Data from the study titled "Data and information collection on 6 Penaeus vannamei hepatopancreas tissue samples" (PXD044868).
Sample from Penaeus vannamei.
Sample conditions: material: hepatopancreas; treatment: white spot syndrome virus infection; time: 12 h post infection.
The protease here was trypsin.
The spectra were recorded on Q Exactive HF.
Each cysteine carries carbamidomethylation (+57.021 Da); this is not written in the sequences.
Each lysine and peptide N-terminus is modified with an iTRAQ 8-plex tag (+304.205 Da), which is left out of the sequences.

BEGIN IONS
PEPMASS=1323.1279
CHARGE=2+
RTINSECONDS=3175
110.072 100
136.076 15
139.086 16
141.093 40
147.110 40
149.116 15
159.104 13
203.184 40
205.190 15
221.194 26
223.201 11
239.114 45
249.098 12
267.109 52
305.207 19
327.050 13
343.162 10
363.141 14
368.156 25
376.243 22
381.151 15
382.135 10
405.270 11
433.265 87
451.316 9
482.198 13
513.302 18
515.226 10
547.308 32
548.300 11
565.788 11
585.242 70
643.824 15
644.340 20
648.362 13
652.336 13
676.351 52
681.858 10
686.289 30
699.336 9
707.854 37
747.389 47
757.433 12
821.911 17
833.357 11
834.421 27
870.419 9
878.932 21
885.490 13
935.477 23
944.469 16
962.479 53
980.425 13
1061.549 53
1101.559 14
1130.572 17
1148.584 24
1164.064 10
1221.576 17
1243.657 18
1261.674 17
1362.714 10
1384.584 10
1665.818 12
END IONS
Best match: QNEASQVSITSTDFFTHENW
Certainty: 99%
Modified residues: only the fixed ones
Molecular formula: C109[13C]7H169N30[15N]O40
Calculated monoisotopic mass: 2644.2348 Da
Precursor mass error: +2.4 ppm
Backbone bonds with an ion: 15 of 19
Measured neutral mass: 2644.241 Da
Fragment ions:
imm. H 110.07
internal TH 239.11
internal HE-H2O 249.10
internal HE 267.11
internal HEN-H2O 363.14
internal THE 368.16
internal HEN 381.15
a1+ 405.27
b1+ 433.27
internal THEN 482.20
internal FTHE 515.23
b2+ 547.31
y4+ 585.24
a3+ 648.36
b3+ 676.35
y5+ 686.29
b4+ 747.39
y6+ 833.36
b5+ 834.42
b6-H2O+ 944.47
b6+ 962.48
y7+ 980.43
b7+ 1061.55
b8-H2O+ 1130.57
b8+ 1148.58
b18++ 1164.06
b9-H2O+ 1243.66
b9+ 1261.67
b10+ 1362.71
y11+ 1384.58
b13+ 1665.82